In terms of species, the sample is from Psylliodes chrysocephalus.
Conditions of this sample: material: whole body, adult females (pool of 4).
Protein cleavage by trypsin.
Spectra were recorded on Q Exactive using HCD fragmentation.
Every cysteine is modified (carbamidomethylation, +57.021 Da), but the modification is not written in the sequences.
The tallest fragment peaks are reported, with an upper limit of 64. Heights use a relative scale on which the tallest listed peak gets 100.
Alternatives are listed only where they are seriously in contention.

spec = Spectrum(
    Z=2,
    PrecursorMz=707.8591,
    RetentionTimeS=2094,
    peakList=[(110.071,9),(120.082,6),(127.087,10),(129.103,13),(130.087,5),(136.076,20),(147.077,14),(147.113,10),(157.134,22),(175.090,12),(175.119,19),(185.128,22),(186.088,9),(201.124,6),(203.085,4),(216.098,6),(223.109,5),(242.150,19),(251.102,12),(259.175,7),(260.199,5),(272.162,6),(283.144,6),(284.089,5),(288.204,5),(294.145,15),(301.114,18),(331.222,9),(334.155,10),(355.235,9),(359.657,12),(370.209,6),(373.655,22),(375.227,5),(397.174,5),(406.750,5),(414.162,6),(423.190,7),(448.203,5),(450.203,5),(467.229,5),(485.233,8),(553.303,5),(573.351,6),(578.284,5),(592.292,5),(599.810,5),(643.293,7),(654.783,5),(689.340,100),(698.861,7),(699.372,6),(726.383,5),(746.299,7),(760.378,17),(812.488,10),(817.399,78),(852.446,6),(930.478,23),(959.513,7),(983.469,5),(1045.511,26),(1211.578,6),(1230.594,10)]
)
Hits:
* ALGQDLGAPGSCLR: 99%
Elemental formula: C58H99N19O20S | Precursor mass error: +0.1 ppm | Source protein: Collagen IV NC1 domain-containing protein (PSYICH_LOCUS9527, A0A9P0D3D8) | Protein's organism: Psylliodes chrysocephalus | Observed mass: 1413.704 Da | Order taken from the database: A1-L2, G10-C12
Explained peaks: 175.12 = y1, 288.20 = y2, 592.29 = y5, 689.34 = y6, 760.38 = y7, 817.40 = y8, 930.48 = y9, 1045.51 = y10, 1230.59 = y12, 185.13 = b2, 242.15 = b3, 370.21 = b4, 485.23 = b5, 726.38 = b8, 578.28 = y11-H2O++, 467.23 = b5-H2O, 157.13 = a2, 698.86 = precursor-H2O++, 186.09 = internal GQ, 301.11 = internal GQD